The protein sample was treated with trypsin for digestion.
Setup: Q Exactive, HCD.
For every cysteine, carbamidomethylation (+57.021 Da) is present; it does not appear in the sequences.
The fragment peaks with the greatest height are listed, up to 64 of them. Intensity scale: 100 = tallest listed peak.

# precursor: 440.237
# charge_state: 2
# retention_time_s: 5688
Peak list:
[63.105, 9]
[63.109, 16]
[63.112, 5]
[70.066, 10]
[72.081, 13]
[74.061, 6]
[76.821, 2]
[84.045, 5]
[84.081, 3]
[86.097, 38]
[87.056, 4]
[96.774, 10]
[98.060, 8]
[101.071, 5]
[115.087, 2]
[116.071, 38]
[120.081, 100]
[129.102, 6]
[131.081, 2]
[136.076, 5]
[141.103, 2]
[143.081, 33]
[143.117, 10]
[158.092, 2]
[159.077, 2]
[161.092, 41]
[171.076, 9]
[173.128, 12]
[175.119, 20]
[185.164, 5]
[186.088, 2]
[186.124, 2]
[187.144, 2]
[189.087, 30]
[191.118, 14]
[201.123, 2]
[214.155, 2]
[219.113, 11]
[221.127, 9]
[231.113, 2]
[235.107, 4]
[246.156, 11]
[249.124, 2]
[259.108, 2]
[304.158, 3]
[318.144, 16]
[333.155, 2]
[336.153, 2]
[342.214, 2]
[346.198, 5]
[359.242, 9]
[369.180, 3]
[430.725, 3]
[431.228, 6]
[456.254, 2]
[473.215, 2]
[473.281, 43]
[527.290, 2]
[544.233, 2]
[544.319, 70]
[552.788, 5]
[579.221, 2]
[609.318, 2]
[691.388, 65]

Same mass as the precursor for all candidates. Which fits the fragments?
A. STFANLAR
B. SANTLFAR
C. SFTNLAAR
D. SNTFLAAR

A
Matches among the b and y ions: 9 for A, 3 for B, 5 for C and 2 for D.

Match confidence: 99%
Assigned peaks: imm T (74.06), imm L/I (86.10), imm N (87.06), imm F (120.08), y1-NH3 (158.09), a2 (161.09), b2-H2O (171.08), y1 (175.12), int(AN) (186.09), b2 (189.09), int(FA-CO) (191.12), int(FA) (219.11), int(TF-CO) (221.13), int(TF-H2O) (231.11), y2 (246.16), int(TF) (249.12), b3-H2O (318.14), int(FAN) (333.16), b3 (336.15), y3-NH3 (342.21), y6++ (346.20), y3 (359.24), parent-H2O++ (431.23), y4-NH3 (456.25), y4 (473.28), y5-NH3 (527.29), y5 (544.32), y6 (691.39)